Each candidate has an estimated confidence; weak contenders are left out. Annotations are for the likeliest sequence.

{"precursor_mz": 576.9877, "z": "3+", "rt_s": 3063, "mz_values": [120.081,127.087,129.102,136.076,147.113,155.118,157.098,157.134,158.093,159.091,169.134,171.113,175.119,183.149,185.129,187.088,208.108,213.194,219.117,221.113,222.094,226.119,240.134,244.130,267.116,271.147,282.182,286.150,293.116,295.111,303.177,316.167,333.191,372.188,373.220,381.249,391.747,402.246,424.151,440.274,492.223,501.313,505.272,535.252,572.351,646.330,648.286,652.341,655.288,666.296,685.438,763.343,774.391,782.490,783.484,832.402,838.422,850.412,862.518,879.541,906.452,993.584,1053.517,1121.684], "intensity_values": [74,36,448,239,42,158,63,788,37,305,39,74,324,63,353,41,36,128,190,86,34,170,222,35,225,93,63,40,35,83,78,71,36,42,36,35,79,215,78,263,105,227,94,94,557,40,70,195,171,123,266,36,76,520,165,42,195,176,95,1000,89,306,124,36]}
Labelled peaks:
* 175.119 = y(1)+
* 303.177 = y(2)+
* 402.246 = y(3)+
* 501.313 = y(4)+
* 572.351 = y(5)+
* 685.438 = y(6)+
* 782.490 = y(7)+
* 391.747 = y(7)++
* 879.541 = y(8)+
* 440.274 = y(8)++
* 993.584 = y(9)+
* 1121.684 = y(10)+
* 185.129 = b(2)+
* 316.167 = b(3)+
* 850.412 = b(7)+
* 158.093 = y(1)-NH3+
* 286.150 = y(2)-NH3+
* 862.518 = y(8)-NH3+
* 832.402 = b(7)-H2O+
* 157.134 = a(2)+
* 171.113 = internal AV
* 267.116 = internal MY-CO
* 282.182 = internal PLA
* 295.111 = internal MY
* 372.188 = internal EKN
* 381.249 = internal PLAV
* 424.151 = internal MYE
* 535.252 = internal YEKN
* 136.076 = imm(Y)
Potential peptides:
1. ALMYEKNPPLAVVQR, 0.99
PTMs: none
Chemical formula: C78H129N21O21S
Calculated monoisotopic mass: 1727.9393 Da
Precursor mass error: +1.2 ppm
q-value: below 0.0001
Organism: Dreissena polymorpha
Observed mass: 1727.941 Da

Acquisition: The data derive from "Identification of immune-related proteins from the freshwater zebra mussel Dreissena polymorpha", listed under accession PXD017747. This one is from Dreissena polymorpha. Enzyme: trypsin. Instrument: Q Exactive HF.